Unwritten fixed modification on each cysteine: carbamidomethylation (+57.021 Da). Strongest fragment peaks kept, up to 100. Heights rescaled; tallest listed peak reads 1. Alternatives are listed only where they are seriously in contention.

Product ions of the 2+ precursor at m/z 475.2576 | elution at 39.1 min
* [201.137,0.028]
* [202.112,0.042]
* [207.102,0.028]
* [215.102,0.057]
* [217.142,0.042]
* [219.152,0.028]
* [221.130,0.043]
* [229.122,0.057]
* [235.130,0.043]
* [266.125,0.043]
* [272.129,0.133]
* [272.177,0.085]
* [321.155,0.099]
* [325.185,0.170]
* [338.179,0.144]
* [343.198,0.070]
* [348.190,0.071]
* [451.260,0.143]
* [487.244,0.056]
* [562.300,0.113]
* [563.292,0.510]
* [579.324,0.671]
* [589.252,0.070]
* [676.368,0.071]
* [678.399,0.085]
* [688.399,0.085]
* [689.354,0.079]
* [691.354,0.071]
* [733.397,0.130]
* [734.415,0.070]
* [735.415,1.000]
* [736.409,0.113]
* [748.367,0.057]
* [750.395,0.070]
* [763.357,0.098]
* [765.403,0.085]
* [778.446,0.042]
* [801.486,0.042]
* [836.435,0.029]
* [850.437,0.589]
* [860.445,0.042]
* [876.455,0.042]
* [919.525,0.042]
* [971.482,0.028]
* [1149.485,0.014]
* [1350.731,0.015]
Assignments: 338.179: y2+ +YR | 451.260: y3+ +L | 579.324: y4+ +Q | 678.399: y5+ +V | 735.415: y6+ +G | 850.437: y7+ +D | 215.102: b2+ +VD | 272.129: b3+ +G | 321.155: y2-NH3+ | 562.300: y4-NH3+
Hits:
* VDGVQLYR - near certain
Calculated mass: 948.5029 Da
Explained intensity: 54%
Backbone bonds with an ion: 6 of 7

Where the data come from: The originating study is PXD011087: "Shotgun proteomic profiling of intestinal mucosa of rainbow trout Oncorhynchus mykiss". Source species: Oncorhynchus mykiss. The sample: material: posterior intestinal mucosa; treatment: Yersinia ruckeri biotype 2 (A7959-11) bath exposure; time: 3 days post exposure; extract: FASP tryptic digest. Protein cleavage by trypsin. The peptides were measured on TripleTOF 5600.